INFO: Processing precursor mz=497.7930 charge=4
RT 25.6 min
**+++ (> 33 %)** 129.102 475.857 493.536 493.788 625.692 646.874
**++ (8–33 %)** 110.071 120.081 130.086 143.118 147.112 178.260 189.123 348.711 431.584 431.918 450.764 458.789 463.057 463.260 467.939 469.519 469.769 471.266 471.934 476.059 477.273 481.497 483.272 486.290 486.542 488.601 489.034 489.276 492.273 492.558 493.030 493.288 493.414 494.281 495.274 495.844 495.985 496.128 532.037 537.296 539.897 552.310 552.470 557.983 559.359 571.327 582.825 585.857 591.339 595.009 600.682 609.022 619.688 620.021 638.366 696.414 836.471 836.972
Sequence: FLRNMRFAKKHNKKGL
Confidence: good
Calculated mass: 1987.1414 Da; Precursor error: +0.7 ppm; Matched intensity: 37%; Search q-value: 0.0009; From protein: Large ribosomal subunit protein eL29 (RPL29, P47914); Position in protein: 39-54; Organism: Homo sapiens
Matched peaks: 110.07 is Imm-H; 120.08 is Imm-F; 189.12 is y_2; 348.71 is y_6^2; 431.58 is b_10^3; 431.92 is b_10^3 M+1; 477.27 is b_11^3; 493.29 is precursor-18^4; 493.54 is precursor-17^4; 493.79 is precursor-17^4 M+1; 557.98 is b_13^3; 559.36 is y_5; 582.83 is b_9^2; 585.86 is y_10^2; 600.68 is b_14^3; 619.69 is b_15^3; 638.37 is b_10-17^2; 646.87 is b_10^2; 696.41 is y_6; 836.47 is b_13^2; 836.97 is b_13^2 M+1

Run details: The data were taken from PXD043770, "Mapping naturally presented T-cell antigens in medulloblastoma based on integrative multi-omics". Taxonomy: Homo sapiens. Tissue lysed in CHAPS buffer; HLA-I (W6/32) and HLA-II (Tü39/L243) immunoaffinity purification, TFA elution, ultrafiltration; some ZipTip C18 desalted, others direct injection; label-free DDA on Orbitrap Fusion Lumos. Experimental condition: material: brain tumor tissue; clinical group: medulloblastoma; extract: HLA class II immunoprecipitation (Tü39 and L243). No protease step here; the peptides were measured undigested. Instrument: Orbitrap Fusion Lumos; fragmentation: HCD.